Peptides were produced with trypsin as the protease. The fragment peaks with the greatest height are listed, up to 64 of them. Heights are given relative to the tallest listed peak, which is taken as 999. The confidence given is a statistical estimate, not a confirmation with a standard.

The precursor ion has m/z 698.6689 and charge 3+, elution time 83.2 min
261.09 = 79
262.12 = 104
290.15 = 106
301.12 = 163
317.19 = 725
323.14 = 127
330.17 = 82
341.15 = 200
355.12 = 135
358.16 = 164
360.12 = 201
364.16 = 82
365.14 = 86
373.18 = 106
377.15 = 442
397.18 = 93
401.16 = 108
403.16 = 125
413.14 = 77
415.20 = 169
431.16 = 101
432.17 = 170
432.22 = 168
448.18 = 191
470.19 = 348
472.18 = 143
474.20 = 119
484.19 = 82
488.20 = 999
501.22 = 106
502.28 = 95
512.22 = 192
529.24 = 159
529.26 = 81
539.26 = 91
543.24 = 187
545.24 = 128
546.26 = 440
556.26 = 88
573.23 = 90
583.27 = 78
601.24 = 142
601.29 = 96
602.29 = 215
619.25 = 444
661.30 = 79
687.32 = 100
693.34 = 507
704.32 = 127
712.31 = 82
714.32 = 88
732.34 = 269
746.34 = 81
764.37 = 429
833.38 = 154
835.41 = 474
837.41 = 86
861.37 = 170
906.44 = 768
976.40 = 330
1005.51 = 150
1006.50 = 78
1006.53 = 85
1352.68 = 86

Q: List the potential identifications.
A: DDKEMLEDLVAAAFNDAAR, 99%

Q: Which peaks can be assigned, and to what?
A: int. EM 261.09, int. FN 262.12, int. AAF 290.15, b5-H2O++ 301.12, y3+ 317.19, b3-H2O+ 341.15, int. LED 358.16, int. FND 377.15, y4-NH3+ 415.20, y4+ 432.22, int. AFND 448.18, b4-H2O+ 470.19, b4+ 488.20, y5+ 546.26, b5+ 619.25, y6+ 693.34, b6-H2O+ 714.32, y7+ 764.37, a7+ 833.38, y8+ 835.41, b7+ 861.37, y9+ 906.44, b8+ 976.40, y10+ 1005.51

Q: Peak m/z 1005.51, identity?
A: The ion y10+ accounts for m/z 1005.51: the last 10 residues (VAAAFNDAAR), charge 1+.

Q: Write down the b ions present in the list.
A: b4, b5, b7 and b8.

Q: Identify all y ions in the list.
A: y3, y4, y5, y6, y7, y8, y9 and y10.